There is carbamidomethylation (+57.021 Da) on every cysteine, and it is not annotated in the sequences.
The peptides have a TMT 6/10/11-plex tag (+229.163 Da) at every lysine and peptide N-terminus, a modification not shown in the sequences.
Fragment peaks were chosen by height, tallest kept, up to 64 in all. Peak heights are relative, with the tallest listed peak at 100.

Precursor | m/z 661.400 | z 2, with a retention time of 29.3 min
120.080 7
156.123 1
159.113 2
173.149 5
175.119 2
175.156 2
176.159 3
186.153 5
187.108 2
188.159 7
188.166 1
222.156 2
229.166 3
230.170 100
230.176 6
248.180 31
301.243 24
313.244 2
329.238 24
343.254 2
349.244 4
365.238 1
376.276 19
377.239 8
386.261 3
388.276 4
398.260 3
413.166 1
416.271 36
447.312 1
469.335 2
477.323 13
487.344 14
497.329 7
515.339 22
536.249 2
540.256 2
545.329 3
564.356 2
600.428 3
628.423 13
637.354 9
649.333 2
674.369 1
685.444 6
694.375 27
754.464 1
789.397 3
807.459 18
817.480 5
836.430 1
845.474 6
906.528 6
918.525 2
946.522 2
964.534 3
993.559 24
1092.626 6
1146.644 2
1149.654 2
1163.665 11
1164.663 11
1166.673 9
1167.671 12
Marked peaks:
* 159.113 = SV-CO internal
* 187.108 = SV internal
* 230.170 = intact tag
* 301.243 = a1+
* 329.238 = b1+
* 376.276 = y1+
* 388.276 = a2+
* 398.260 = b2-H2O+
* 416.271 = b2+
* 477.323 = y2+
* 487.344 = a3+
* 497.329 = b3-H2O+
* 515.339 = b3+
* 600.428 = a4+
* 628.423 = b4+
* 637.354 = y3+
* 685.444 = b5+
* 694.375 = y4+
* 807.459 = y5+
* 817.480 = a6+
* 845.474 = b6+
* 906.528 = y6+
* 918.525 = a7+
* 946.522 = b7+
* 993.559 = y7+
Ranking:
#1 VSVLGCTK 99%
Mods: only the fixed ones
Monoisotopic mass: 1320.7841 Da
Share of listed intensity explained: 69%
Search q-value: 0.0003
Order not fixed by the main ion series: none

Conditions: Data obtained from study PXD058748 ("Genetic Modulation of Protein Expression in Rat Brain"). Source organism: Rattus norvegicus. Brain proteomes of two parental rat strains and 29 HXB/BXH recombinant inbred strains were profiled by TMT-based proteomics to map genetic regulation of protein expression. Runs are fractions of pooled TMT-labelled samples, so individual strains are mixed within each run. Conditions of this sample: material: whole brain. Protein cleavage by trypsin. Which instrument and fragmentation? Orbitrap Fusion and HCD.